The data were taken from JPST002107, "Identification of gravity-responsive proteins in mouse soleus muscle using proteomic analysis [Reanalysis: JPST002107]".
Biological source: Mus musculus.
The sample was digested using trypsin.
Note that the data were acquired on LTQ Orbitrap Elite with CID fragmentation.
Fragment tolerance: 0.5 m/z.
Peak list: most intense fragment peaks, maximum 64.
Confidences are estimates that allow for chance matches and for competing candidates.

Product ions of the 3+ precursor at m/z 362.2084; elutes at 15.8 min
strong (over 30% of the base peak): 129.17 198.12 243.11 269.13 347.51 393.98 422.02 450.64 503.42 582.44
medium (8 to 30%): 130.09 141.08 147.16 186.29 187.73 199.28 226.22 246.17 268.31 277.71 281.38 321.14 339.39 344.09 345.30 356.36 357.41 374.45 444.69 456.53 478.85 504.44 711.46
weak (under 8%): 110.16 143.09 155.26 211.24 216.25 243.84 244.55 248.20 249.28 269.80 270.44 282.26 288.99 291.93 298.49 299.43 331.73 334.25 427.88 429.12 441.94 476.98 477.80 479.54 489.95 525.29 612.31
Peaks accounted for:
- 147.16: y1 +K
- 374.45: y3 +AR
- 187.73: y3 2+
- 503.42: y4 +E
- 345.30: y5 2+ +E[+57.0215]
- 393.98: y6 2+ +P
- 450.64: y7 2+ +L
- 186.29: b2 +GK
- 299.43: b3 +L
- 582.44: b5 +PE[+57.0215]
- 291.93: b5 2+
- 711.46: b6 +E
- 129.17: y1-H2O
- 281.38: b3-H2O
- 347.51: b6-H2O 2+
- 504.44: y4 13C
Possible identities:
#1 GKLPE[+57.0215]EARK: possible
#2 [+57.0215]-GKLPEEARK: unlikely
#3 GK[+57.0215]LPEEARK: unlikely
The site of the modification is ambiguous.
Precursor neutral mass: 1083.603 Da